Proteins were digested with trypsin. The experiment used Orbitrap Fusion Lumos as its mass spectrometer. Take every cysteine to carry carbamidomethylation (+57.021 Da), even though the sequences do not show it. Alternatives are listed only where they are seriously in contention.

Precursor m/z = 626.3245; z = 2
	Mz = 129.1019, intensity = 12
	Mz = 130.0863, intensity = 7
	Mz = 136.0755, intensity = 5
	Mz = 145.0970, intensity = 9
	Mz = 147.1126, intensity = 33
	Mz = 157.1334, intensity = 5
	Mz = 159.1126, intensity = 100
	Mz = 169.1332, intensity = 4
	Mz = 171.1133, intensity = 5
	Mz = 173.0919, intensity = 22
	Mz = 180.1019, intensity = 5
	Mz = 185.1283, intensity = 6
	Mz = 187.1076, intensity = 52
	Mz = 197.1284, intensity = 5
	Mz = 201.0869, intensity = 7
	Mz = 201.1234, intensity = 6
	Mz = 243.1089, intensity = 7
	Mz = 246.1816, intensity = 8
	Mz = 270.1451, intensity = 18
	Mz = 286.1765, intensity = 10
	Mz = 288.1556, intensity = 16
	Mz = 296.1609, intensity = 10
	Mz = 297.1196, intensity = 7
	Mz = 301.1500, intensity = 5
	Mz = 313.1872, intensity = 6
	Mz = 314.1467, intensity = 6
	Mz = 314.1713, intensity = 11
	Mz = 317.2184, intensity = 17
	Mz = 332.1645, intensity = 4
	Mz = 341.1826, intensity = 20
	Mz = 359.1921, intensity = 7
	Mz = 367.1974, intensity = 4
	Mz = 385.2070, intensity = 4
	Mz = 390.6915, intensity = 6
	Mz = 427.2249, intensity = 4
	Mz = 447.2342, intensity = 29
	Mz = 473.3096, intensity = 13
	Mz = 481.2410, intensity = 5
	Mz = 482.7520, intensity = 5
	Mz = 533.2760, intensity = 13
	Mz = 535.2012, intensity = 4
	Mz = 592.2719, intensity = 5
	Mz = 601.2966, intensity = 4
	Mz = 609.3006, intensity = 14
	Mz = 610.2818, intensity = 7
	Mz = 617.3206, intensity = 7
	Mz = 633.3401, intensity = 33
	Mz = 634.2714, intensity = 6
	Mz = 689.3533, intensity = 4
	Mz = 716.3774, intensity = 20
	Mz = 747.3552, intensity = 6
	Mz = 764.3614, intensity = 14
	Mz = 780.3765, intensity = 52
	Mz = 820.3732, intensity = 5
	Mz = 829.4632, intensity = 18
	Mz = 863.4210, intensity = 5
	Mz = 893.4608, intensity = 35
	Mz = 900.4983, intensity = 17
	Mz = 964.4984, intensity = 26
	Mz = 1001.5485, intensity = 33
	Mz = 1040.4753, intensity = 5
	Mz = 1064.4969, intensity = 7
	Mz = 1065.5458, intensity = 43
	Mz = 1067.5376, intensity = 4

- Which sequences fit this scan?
  - SVTALM(ox)CGVAVK - 99%

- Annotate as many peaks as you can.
  - a2, 159.11
- b2, 187.11
- y7, 780.38
- y10, 1065.55
- y8, 893.46
- y1, 147.11
- y6, 633.34
- y10-CH4SO, 1001.55
- y8²⁺, 447.23
- y9, 964.50
- internal TA, 173.09
- b4-H2O, 341.18
- y7-CH4SO, 716.38
- y8-CH4SO, 829.46
- b3-H2O, 270.15
- y3, 317.22
- y9-CH4SO, 900.50
- b3, 288.16
- y10²⁺, 533.28
- y5, 473.31
- y1-H2O, 129.10
- internal TAL, 286.18
- internal TA-CO, 145.10
- y2, 246.18
- y1-NH3, 130.09
- b4, 359.19
- precursor-H2O²⁺, 617.32
- internal VT, 201.12
- internal AL, 185.13
- y7²⁺, 390.69
- internal AL-CO, 157.13
- y9²⁺, 482.75
- internal VA, 171.11
- b6-H2O, 601.30
- internal ALM(ox), 332.16

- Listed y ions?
  y1, y2, y3, y5, y6, y7, y8, y9 and y10.

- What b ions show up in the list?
  b2, b3 and b4.